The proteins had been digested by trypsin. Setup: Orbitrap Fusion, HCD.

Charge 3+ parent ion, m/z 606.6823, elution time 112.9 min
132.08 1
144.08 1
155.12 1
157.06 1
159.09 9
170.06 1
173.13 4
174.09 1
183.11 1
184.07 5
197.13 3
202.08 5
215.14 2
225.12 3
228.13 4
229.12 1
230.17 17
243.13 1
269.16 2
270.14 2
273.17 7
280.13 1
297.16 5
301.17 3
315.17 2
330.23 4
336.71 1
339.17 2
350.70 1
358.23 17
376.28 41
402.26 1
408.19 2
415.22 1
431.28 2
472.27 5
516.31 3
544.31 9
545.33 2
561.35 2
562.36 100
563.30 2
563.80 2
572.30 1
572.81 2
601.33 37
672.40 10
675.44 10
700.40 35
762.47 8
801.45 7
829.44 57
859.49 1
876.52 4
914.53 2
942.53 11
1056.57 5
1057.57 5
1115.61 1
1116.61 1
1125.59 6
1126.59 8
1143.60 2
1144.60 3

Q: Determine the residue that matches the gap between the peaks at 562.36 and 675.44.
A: Taking the difference yields 113.08, in agreement with leucine or isoleucine (L/I), residue mass 113.08.

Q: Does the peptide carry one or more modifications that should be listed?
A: Yes: a TMT 6/10/11-plex tag on the N-terminus and a TMT 6/10/11-plex tag on K11.

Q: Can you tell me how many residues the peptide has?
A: Peptide length = 11 residues.

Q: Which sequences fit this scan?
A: (tmt)-QWGVELNSIWK(tmt), firm, 99%

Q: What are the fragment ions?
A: 159.09 -> W immonium, 174.09 -> NS-CO internal, 184.07 -> NS-H2O internal, 202.08 -> NS internal, 215.14 -> EL-CO internal, 225.12 -> EL-H2O internal, 228.13 -> LN internal, 229.12 -> VE internal, 230.17 -> cleaved tag, 243.13 -> EL internal, 273.17 -> y2-NH3++, 297.16 -> LNS-H2O internal, 315.17 -> LNS internal, 330.23 -> a1, 358.23 -> b1, 376.28 -> y1, 516.31 -> a2, 544.31 -> b2, 545.33 -> y2-NH3, 562.36 -> y2, 601.33 -> b3, 672.40 -> a4, 675.44 -> y3, 700.40 -> b4, 762.47 -> y4, 801.45 -> a5, 829.44 -> b5, 859.49 -> y5-NH3, 876.52 -> y5, 914.53 -> a6, 942.53 -> b6, 1056.57 -> b7, 1057.57 -> b7 iso1, 1115.61 -> a8, 1116.61 -> a8 iso1, 1125.59 -> b8-H2O, 1126.59 -> b8-H2O iso1, 1143.60 -> b8, 1144.60 -> b8 iso1

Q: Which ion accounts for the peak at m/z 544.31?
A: m/z 544.31 is identified as b2, representing the first 2 residues (QW), charge 1+.

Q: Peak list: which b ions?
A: b1, b2, b3, b4, b5, b6, b7 and b8.

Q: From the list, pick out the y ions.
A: y1, y2, y3, y4 and y5.